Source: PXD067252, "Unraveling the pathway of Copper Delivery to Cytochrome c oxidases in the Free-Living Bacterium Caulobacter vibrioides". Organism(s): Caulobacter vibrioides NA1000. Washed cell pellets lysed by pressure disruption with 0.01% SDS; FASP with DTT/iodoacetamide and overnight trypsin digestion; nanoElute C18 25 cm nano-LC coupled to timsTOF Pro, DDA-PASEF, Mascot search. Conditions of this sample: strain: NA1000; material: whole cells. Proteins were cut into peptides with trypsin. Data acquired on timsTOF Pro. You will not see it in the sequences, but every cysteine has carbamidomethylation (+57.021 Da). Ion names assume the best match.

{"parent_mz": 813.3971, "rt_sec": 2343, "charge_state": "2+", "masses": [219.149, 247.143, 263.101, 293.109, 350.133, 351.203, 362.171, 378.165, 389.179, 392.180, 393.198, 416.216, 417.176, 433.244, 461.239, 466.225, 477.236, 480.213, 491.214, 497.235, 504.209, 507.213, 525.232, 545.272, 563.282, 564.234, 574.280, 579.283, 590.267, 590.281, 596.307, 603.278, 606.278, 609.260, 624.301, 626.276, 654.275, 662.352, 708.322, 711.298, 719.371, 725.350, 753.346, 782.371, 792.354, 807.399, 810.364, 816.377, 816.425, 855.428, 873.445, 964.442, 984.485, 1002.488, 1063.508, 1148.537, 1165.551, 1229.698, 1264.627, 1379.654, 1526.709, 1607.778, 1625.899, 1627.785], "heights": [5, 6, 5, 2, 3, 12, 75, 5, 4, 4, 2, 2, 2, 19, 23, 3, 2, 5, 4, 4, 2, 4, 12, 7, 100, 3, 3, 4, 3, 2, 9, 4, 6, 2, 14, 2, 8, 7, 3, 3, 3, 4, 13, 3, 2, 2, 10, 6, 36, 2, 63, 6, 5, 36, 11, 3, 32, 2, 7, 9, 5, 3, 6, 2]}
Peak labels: 351.203 = y3 +GFK | 466.225 = y4 +D | 563.282 = y5 +P | 662.352 = y6 +V | 719.371 = y7 +G | 816.425 = y8 +P | 873.445 = y9 +G | 1002.488 = y10 +E | 1165.551 = y11 +Y | 1264.627 = y12 +V | 1379.654 = y13 +D | 1526.709 = y14 +F | 247.143 = b2 +VF | 362.171 = b3 +D | 461.239 = b4 +V | 624.301 = b5 +Y | 753.346 = b6 +E | 810.364 = b7 +G | 964.442 = b9 +PG | 1063.508 = b10 +V | 545.272 = y5-H2O | 855.428 = y9-H2O | 984.485 = y10-H2O | 574.280 = y11-H2O(2+) | 792.354 = b7-H2O | 219.149 = a2 | 433.244 = a4 | 596.307 = a5 | 725.350 = a6 | 782.371 = a7 | 263.101 = FD internal | 350.133 = YEG internal | 378.165 = DVY internal | 392.180 = VYE internal | 417.176 = PDGF internal | 525.232 = FDVY internal
Matches:
1. VFDVYEGPGVPDGFK	99%
Modifications: none
Explained intensity: 86%
Bonds covered: 12 of 14
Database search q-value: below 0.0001
Taxon: Caulobacter vibrioides
Neutral mass: 1624.780 Da